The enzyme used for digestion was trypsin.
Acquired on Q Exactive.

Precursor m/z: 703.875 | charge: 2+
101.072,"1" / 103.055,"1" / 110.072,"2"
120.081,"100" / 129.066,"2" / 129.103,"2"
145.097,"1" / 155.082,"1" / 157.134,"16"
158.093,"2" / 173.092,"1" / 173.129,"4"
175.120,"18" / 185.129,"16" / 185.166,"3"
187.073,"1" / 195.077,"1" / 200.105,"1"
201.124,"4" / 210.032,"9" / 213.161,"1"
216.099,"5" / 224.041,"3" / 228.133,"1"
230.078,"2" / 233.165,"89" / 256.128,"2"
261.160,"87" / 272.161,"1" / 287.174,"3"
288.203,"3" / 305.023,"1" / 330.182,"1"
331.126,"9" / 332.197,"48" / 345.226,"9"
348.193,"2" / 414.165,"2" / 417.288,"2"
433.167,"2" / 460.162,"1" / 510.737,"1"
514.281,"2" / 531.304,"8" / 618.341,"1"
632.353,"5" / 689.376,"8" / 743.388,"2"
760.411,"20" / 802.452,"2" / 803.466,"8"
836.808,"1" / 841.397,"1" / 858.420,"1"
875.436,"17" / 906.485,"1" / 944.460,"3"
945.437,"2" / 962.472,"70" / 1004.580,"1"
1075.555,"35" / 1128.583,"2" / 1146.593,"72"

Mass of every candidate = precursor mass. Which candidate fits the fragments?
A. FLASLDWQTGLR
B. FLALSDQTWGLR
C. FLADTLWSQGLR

Option B. b and y ions matched in the spectrum: 9 for A, 12 for B and 7 for C.

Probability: 99%
Assignments:
* 120.081 = F immonium
* 233.165 = a2
* 261.160 = b2
* 1146.593 = y10
* 962.472 = y8
* 332.197 = b3
* 1075.555 = y9
* 760.411 = y6
* 175.120 = y1
* 875.436 = y7
* 157.134 = int LA-CO
* 185.129 = int LA
* 331.126 = int SDQ
* 345.226 = y3
* 531.304 = y4
* 632.353 = y5
* 173.129 = int LS-CO
* 201.124 = int LS
* 288.203 = y2
* 944.460 = y8-H2O
* 945.437 = y8-NH3
* 158.093 = y1-NH3
* 1128.583 = y10-H2O
* 514.281 = y4-NH3
* 743.388 = y6-NH3
* 101.072 = Q immonium
* 272.161 = int ALS